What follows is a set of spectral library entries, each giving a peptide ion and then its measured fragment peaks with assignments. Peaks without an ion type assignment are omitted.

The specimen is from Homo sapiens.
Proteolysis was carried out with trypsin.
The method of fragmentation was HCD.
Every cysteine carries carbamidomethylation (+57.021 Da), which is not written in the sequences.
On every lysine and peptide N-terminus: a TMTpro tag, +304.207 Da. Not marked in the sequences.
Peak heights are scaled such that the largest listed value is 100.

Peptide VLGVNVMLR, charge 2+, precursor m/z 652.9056
112.087 = 17.7 immonium R-NH3
158.092 = 22.6 y1-NH3
175.119 = 100.0 y1
271.176 = 18.1 y2-NH3
305.216 = 24.9 cleaved tag
376.289 = 25.6 a1
402.216 = 13.9 y3-NH3
404.283 = 55.4 b1
517.368 = 18.7 b2
518.311 = 11.5 y4
574.388 = 41.1 b3
615.328 = 24.2 y5-NH3
673.454 = 44.0 b4
787.500 = 82.1 b5
788.440 = 30.0 y7
886.572 = 30.1 b6
901.525 = 78.2 y8
1000.594 = 20.4 b7-NH3
1017.612 = 17.6 b7
Reliability: 99%

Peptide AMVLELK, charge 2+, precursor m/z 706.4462
243.134 = 3.9 internal-LE
305.216 = 45.9 cleaved tag
348.258 = 22.5 a1
376.253 = 78.6 b1
451.321 = 75.6 y1
473.243 = 4.7 internal-MVLE
479.299 = 13.3 a2
507.293 = 100.0 b2
564.405 = 50.4 y2
578.367 = 22.0 a3
606.361 = 86.3 b3
675.435 = 10.2 y3-H2O
691.451 = 7.7 a4
693.447 = 41.9 y3
697.448 = 4.0 p-H2O 2+
719.445 = 58.7 b4
806.530 = 46.4 y4
820.493 = 11.4 a5
848.487 = 96.5 b5
905.600 = 19.5 y5
933.582 = 5.0 a6
961.569 = 31.6 b6
1036.641 = 19.4 y6
Reliability: 99%

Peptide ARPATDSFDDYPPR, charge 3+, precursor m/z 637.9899
112.087 = 9.4 immonium R-NH3
120.081 = 10.9 immonium F
136.076 = 36.1 immonium Y
158.092 = 4.5 y1-NH3
175.119 = 27.9 y1
255.145 = 11.2 y2-NH3
261.123 = 5.7 internal-YP
266.680 = 5.8 b2 2+
272.172 = 5.1 y2
305.216 = 6.9 cleaved tag
306.694 = 4.7 b3-NH3 2+
352.198 = 26.1 y3-NH3
369.225 = 25.7 y3
376.253 = 3.9 b1
458.763 = 14.3 b6 2+
515.262 = 4.1 y4-NH3
515.327 = 14.5 b2-NH3
532.287 = 100.0 y4
633.328 = 5.4 b9 2+
647.314 = 14.6 y5
683.419 = 4.1 b4-NH3
690.840 = 25.4 b10 2+
996.439 = 13.8 y8
1380.616 = 4.9 y12
Reliability: 99%

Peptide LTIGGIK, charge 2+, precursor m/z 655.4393
187.144 = 5.5 internal-TI-CO
215.139 = 5.1 internal-TI
305.215 = 60.8 cleaved tag
329.181 = 9.2 internal-TIGG
390.305 = 50.1 a1
418.299 = 99.2 b1
451.321 = 100.0 y1
501.336 = 11.4 b2-H2O
519.347 = 68.9 b2
564.404 = 46.7 y2
604.435 = 13.3 a3
614.420 = 16.0 b3-H2O
632.431 = 44.8 b3
646.926 = 7.7 p-NH3 2+
678.449 = 63.7 y4
718.477 = 10.0 a5
746.473 = 70.8 b5
791.535 = 23.2 y5
831.562 = 9.1 a6
859.558 = 39.4 b6
892.579 = 55.8 y6
Reliability: 85%